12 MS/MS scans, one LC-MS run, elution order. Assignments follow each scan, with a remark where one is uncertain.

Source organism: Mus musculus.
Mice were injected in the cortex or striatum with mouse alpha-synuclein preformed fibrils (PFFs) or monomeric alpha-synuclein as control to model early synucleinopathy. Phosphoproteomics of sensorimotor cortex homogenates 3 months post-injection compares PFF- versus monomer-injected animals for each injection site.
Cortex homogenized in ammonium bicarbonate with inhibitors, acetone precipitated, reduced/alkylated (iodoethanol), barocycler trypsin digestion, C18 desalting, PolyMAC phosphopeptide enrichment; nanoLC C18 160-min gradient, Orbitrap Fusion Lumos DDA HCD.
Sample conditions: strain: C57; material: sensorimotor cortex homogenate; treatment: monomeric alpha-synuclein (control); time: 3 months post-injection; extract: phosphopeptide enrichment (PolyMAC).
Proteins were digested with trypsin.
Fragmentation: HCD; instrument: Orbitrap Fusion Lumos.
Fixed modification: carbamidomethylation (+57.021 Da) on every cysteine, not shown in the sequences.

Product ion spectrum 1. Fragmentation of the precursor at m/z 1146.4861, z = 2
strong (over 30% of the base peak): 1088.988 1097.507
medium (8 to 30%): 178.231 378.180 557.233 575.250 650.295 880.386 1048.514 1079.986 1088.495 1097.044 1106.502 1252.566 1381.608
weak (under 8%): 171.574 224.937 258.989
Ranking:
1. RS(ph)SEDKQEMLQTEGSQCAK (confidence 45%)
2. RSS(ph)EDKQEMLQTEGSQCAK (confidence 45%)
Peaks accounted for (first sequence): y3 at 378.180, y6 at 650.295, y8 at 880.386, y11 at 1252.566, y12 at 1381.608, b5-H3PO4 at 557.233, parent-H3PO4^2+ at 1097.507

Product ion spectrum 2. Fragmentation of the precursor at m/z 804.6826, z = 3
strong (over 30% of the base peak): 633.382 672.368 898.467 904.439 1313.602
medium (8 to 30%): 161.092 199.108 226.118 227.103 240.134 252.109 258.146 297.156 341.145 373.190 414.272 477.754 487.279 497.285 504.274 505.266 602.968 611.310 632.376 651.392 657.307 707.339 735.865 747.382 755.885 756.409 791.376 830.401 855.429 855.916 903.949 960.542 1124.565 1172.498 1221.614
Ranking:
1. TSNSVEKT(ph)PS(ph)PPEPEPAGTAQK (confidence 10%)
2. TS(ph)NSVEKTPS(ph)PPEPEPAGTAQK (confidence 10%)
3. TS(ph)NSVEKT(ph)PSPPEPEPAGTAQK (confidence 10%)
4. TSNS(ph)VEKTPS(ph)PPEPEPAGTAQK (confidence 10%)
Peaks accounted for (first sequence): y5 at 504.274, y7 at 672.368, y9 at 898.467, y11 at 1124.565, y12 at 1221.614, y12^2+ at 611.310, y2-NH3 at 258.146, a2 at 161.092, internal PAG at 226.118

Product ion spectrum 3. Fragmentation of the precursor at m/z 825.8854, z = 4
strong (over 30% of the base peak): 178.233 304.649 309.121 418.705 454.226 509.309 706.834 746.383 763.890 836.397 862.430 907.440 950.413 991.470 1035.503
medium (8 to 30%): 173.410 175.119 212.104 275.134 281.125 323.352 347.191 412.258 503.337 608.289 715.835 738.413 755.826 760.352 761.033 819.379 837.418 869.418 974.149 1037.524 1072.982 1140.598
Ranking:
1. REHANIDAQSGSQAPNPSTTIS(ph)PGKS(ph)PPPAK (confidence 55%)
2. REHANIDAQSGSQAPNPS(ph)TTISPGKS(ph)PPPAK (confidence 5%)
3. REHANIDAQSGSQAPNPS(ph)TTIS(ph)PGKSPPPAK (confidence 5%)
4. REHANIDAQSGSQAPNPSTT(ph)ISPGKS(ph)PPPAK (confidence 5%)
Peaks accounted for (first sequence): y4 at 412.258, y5 at 509.309, b5 at 608.289, b5^2+ at 304.649, b7 at 836.397, b7^2+ at 418.705, b8 at 907.440, b8^2+ at 454.226, b9 at 1035.503, y11-H3PO4 at 1140.598, y14-NH3^2+ at 755.826, y15-H3PO4^2+ at 763.890, y17-H3PO4^2+ at 869.418, b7-NH3 at 819.379, internal PN at 212.104

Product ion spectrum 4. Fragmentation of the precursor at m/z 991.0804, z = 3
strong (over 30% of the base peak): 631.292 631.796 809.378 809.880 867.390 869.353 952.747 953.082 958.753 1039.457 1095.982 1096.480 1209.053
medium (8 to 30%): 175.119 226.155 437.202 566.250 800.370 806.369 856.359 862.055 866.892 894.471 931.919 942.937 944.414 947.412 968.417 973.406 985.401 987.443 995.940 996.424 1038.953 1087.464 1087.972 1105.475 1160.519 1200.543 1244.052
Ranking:
1. GTDDS(ph)PKNSQEDLQDRHVSSEEMMR (confidence 75%)
2. GT(ph)DDSPKNSQEDLQDRHVSSEEMMR (confidence 15%)
Peaks accounted for (first sequence): y1 at 175.119, y3 at 437.202, y4 at 566.250, y7 at 869.353, y8 at 968.417, y9 at 1105.475, y10^2+ at 631.292, y13^2+ at 809.378, y14^2+ at 866.892, y17^2+ at 1038.953, y18^2+ at 1095.982, y9-H2O at 1087.464, y13-H2O^2+ at 800.370, parent-NH3^3+ at 985.401, y10^2+ M+1 at 631.796, y13^2+ M+1 at 809.880, y14^2+ M+1 at 867.390, y17^2+ M+1 at 1039.457, y18^2+ M+1 at 1096.480

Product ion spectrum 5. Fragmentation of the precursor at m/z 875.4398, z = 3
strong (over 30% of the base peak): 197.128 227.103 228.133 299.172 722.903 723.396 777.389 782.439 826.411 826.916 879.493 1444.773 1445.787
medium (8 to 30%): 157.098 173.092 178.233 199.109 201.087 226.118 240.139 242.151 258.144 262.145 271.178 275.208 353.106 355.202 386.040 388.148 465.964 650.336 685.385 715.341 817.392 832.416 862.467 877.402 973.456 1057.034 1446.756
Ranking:
1. AAVGVTGNDITT(ph)PPNKEPPPSPEKK (confidence 55%)
2. AAVGVT(ph)GNDITTPPNKEPPPSPEKK (confidence 20%)
3. AAVGVTGNDIT(ph)TPPNKEPPPSPEKK (confidence 15%)
Peaks accounted for (first sequence): y2 at 275.208, y6 at 685.385, y7 at 782.439, y8 at 879.493, y13 at 1444.773, y13^2+ at 722.903, b3 at 242.151, b4 at 299.172, y8-NH3 at 862.467, a4 at 271.178, internal AVG at 228.133, internal GVT at 258.144, internal TGND at 388.148, y13 M+1 at 1445.787

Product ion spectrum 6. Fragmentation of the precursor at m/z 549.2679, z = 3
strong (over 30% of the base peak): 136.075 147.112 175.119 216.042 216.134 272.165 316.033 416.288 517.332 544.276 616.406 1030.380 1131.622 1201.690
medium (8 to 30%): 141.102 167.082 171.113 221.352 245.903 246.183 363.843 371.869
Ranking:
1. SNDKVY(ph)ENVTGLVK (confidence 70%)
2. S(ph)NDKVYENVTGLVK (confidence 20%)
Peaks accounted for (first sequence): y1 at 147.112, y2 at 246.183, y4 at 416.288, y5 at 517.332, y6 at 616.406, b5 at 544.276, b8 at 1030.380, internal GL at 171.113, imm. Y at 136.075, imm. Y(ph) at 216.042

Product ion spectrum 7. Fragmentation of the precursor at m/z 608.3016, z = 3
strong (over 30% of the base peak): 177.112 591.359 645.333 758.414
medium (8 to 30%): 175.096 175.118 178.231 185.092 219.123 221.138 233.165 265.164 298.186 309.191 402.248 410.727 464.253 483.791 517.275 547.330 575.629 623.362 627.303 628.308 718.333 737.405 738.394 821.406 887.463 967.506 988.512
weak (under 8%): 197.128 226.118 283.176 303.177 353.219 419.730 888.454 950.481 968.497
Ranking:
1. RNLGS(ph)INTELQDVQR (confidence 98%)
Peaks accounted for: y1 at 175.118, y2 at 303.177, y3 at 402.248, y4 at 517.275, y5 at 645.333, y6 at 758.414, y7 at 887.463, y8 at 988.512, y5-NH3 at 628.308, b6-H3PO4 at 623.362, b7-H3PO4 at 737.405, b8-H3PO4^2+ at 419.730, b9-H3PO4 at 967.506, parent-H3PO4^3+ at 575.629

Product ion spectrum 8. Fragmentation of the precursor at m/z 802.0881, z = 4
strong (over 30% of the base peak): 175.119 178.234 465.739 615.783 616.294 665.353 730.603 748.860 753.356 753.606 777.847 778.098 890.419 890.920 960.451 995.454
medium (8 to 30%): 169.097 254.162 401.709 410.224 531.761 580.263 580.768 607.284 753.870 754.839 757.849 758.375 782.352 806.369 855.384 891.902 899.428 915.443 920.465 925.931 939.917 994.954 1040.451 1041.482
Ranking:
1. RPWPQHQCS(ph)APADLGYEGRVDS(ph)FTDR (confidence 70%)
2. RPWPQHQCS(ph)APADLGYEGRVDSFT(ph)DR (confidence 15%)
Peaks accounted for (first sequence): y1 at 175.119, b2 at 254.162, b5 at 665.353, b6^2+ at 401.709, b7^2+ at 465.739, y5-H3PO4 at 607.284, y13-H3PO4^2+ at 748.860, y14-H3PO4^2+ at 806.369, y16-H3PO4^2+ at 890.419, y17-H3PO4^2+ at 925.931, b9-H3PO4^2+ at 580.263, b10-H3PO4^2+ at 615.783, b9-H3PO4^2+ M+1 at 580.768, y16-H3PO4^2+ M+1 at 890.920

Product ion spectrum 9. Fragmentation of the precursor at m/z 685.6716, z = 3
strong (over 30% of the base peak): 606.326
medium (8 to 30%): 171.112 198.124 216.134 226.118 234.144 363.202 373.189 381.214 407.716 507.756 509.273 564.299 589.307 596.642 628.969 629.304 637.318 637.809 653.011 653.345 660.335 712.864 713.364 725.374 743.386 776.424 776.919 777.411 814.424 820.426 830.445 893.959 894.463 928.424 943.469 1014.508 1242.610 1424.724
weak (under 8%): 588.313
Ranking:
1. AVFSKS(ph)LDIAEAHPQFSK (confidence 98%)
Peaks accounted for: y2 at 234.144, y3 at 381.214, y4 at 509.273, y5 at 606.326, y6 at 743.386, y7 at 814.424, y7^2+ at 407.716, y8 at 943.469, y9 at 1014.508, y9^2+ at 507.756, y10^2+ at 564.299, y11 at 1242.610, y16^3+ at 628.969, b2 at 171.112, b8 at 928.424, y2-H2O at 216.134, y3-H2O at 363.202, y5-H2O at 588.313, y5-NH3 at 589.307, y6-H2O at 725.374, y13-H3PO4 at 1424.724, y13-H3PO4^2+ at 712.864, y14-H3PO4^2+ at 776.919, y15-H3PO4^2+ at 820.426, y16-H3PO4^2+ at 893.959, b8-H3PO4 at 830.445, parent-H3PO4^3+ at 653.011, internal PQ-CO at 198.124, internal PQ at 226.118, internal PQF at 373.189, y16^3+ M+1 at 629.304, parent-H3PO4^3+ M+1 at 653.345, y13-H3PO4^2+ M+1 at 713.364, y16-H3PO4^2+ M+1 at 894.463

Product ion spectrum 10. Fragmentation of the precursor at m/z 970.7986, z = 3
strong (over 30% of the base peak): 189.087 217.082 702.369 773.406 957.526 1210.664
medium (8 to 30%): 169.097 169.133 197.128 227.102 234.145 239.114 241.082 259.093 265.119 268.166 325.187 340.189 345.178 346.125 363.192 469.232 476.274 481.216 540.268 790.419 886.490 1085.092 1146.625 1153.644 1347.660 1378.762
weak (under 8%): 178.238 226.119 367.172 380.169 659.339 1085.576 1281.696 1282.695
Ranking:
1. SEEETS(ph)PLVTHQNPAGPVAIAPELESK (confidence 80%)
2. SEEET(ph)SPLVTHQNPAGPVAIAPELESK (confidence 10%)
3. SEEETSPLVT(ph)HQNPAGPVAIAPELESK (confidence 5%)
Peaks accounted for (first sequence): y2 at 234.145, y3 at 363.192, y4 at 476.274, y6 at 702.369, y7 at 773.406, y8 at 886.490, y9 at 957.526, y11 at 1153.644, y12 at 1210.664, y14 at 1378.762, y25^2+ at 1347.660, b2 at 217.082, b3 at 346.125, y3-H2O at 345.178, a2 at 189.087, internal PA at 169.097, internal PV-CO at 169.133, internal PV at 197.128, internal PAG at 226.119, internal PE at 227.102, internal TH at 239.114, internal EE-H2O at 241.082, internal EE at 259.093, internal PVA at 268.166, internal AGPV at 325.187, internal PEL at 340.189, internal THQ at 367.172, internal HQN at 380.169, internal PELE at 469.232, internal THQN at 481.216

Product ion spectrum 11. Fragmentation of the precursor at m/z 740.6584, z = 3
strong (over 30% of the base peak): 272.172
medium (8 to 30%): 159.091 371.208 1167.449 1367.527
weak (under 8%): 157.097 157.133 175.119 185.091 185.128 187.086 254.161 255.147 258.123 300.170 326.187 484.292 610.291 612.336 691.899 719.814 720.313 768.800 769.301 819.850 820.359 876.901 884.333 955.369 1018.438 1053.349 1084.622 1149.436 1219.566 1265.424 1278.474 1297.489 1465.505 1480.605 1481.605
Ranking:
1. LAWLAEPDAHS(ph)HFDYDPR (confidence 90%)
Peaks accounted for: y1 at 175.119, y2 at 272.172, y12^2+ at 768.800, b2 at 185.128, b3 at 371.208, b4 at 484.292, y2-H2O at 254.161, y2-NH3 at 255.147, y12-H3PO4^2+ at 719.814, y14-H3PO4^2+ at 819.850, a2 at 157.133, internal AW at 258.123, internal WL at 300.170, imm. W at 159.091, y12-H3PO4^2+ M+1 at 720.313, y12^2+ M+1 at 769.301, y14-H3PO4^2+ M+1 at 820.359

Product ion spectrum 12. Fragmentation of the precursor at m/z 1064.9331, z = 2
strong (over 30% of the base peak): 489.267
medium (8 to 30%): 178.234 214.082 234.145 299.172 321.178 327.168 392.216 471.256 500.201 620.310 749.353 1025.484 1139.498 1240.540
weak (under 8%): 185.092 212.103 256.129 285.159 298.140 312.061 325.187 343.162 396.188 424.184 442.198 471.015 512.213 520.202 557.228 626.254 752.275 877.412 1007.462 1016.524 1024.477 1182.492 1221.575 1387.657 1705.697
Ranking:
1. SGS(ph)IDDSFTDFQEMPASSK (confidence 60%)
2. S(ph)GSIDDSFTDFQEMPASSK (confidence 25%)
Peaks accounted for (first sequence): y2 at 234.145, y3 at 321.178, y4 at 392.216, y5 at 489.267, y6 at 620.310, y7 at 749.353, y8 at 877.412, y9 at 1024.477, y10 at 1139.498, y11 at 1240.540, b3 at 312.061, y5-H2O at 471.256, y9-NH3 at 1007.462, b3-H3PO4 at 214.082, b4-H3PO4 at 327.168, b5-H3PO4 at 442.198, b6-H3PO4 at 557.228, internal PAS at 256.129, internal PASS at 343.162, internal DFQE at 520.202